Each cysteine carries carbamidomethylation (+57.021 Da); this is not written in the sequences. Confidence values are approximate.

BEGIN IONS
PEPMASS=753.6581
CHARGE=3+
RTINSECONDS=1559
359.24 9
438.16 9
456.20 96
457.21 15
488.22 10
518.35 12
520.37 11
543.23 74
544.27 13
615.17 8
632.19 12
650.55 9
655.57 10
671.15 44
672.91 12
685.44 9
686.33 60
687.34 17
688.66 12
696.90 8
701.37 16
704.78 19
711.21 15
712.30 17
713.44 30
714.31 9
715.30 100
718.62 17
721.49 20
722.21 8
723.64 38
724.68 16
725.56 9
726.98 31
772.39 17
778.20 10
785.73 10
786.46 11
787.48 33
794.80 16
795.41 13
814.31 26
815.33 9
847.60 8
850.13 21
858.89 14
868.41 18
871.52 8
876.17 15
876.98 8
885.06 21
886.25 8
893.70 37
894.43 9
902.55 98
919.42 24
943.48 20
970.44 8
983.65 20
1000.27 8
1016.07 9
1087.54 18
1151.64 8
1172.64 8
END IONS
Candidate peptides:
* FQGNANDPDQN(+0.98)GNNTQSPPSR: fairly high
Modified residues: deamidation on N11; Elemental formula: C90H135N31O38; Error: -2.6 ppm; Bonds covered: 8 of 20; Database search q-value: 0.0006; Observed mass: 2257.952 Da; Stretches of unproven order: F1-A5, D7-Q10, N11-N14, P19-R21
Fragment ions: 359.24 = y3 | 438.16 = y4-18 | 456.20 = y4 | 457.21 = y4 isotope | 543.23 = y5 | 615.17 = b6-17 | 632.19 = b6 | 671.15 = y6 | 772.39 = y7 | 785.73 = b15-18(2+) | 794.80 = b15(2+) | 814.31 = y15(2+) | 858.89 = b16(2+) | 868.41 = y8-18 | 871.52 = y16(2+) | 902.55 = b17(2+) | 1087.54 = b10 | 1172.64 = y11

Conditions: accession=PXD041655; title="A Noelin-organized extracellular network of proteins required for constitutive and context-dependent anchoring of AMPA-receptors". The study's record names Mus musculus and Rattus norvegicus. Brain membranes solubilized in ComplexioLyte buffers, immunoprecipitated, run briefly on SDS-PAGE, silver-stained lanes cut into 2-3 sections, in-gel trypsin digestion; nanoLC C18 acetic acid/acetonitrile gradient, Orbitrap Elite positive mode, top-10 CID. Experimental condition: method: Orbitrap Elite, nanoLC-MS/MS, CID top-10, positive; genotype: Noelin-1/2/3 triple knockout; treatment: affinity purification with anti-GluA1-4 antibody mix. The enzyme used for digestion was trypsin. The data were collected using CID fragmentation. Fragment masses are of low resolution, good to about 0.5 m/z.